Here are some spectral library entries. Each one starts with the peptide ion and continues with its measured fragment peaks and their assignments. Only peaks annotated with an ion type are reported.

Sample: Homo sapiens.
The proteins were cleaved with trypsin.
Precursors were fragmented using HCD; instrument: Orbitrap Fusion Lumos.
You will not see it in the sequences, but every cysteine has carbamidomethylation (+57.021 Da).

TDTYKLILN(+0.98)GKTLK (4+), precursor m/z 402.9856
136.076 40 imm(Y)
147.113 36 y1
186.124 13 int GK
189.087 52 a2
199.181 43 int LI-CO
217.082 44 b2
227.176 13 int LI
260.197 12 y2
273.684 15 y5++
292.166 25 int YK
300.119 9 b3-H2O
301.151 13 int N(+0.98)GK
318.130 9 b3
331.198 9 y6++
361.244 30 y3
414.234 10 int LN(+0.98)GK
506.297 18 int TYKL
546.361 30 y5
643.377 13 y6-H2O
661.387 100 y6
774.471 39 y7
Estimated probability: 0.99